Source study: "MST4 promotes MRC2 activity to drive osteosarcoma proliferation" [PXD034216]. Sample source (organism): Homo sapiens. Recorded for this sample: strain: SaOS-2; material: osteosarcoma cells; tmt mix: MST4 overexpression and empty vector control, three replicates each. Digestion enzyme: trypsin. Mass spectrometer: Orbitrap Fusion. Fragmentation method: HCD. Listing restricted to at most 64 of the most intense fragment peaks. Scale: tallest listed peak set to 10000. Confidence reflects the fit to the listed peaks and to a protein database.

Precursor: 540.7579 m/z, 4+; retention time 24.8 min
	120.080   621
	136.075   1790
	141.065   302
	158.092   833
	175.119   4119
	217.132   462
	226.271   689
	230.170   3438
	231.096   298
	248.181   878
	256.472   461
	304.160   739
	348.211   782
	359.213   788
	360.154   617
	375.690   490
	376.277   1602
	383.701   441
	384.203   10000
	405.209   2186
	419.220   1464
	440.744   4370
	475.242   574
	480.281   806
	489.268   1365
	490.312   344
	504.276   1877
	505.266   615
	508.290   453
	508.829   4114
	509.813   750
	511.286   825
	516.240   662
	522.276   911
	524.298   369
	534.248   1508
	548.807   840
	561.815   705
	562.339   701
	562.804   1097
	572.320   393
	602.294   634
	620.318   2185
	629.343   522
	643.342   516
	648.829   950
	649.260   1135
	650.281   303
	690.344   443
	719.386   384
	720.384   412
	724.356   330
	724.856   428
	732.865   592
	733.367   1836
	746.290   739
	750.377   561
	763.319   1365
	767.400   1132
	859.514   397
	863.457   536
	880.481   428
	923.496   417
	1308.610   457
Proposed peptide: (tmt)-HREDIPFDGTNDETER, probability 0.99
Calculated mass: 2159.0082 Da
Precursor mass error: -2.7 ppm
Explained intensity: 56%
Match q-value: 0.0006
Protein: RWD domain-containing protein 2B (RWDD2B, P57060)
Position in protein: 255-270
Observed mass: 2159.002 Da
Peak annotations:
mz,ion
384.203,b4^2+
440.744,b5^2+
175.119,y1
230.170,intact tag
405.209,y3
620.318,b8^2+
534.248,y4
489.268,b6^2+
763.319,y6
767.400,b4
562.804,b7^2+
648.829,b9^2+
158.092,y1-NH3
304.160,y2
746.290,y6-NH3
516.240,y4-H2O
120.080,imm F
360.154,internal PFD
750.377,b4-NH3
863.457,b5-NH3
375.690,b4-NH3^2+
256.472,b4^3+
690.344,b10-H2O^2+
880.481,b5
231.096,internal ET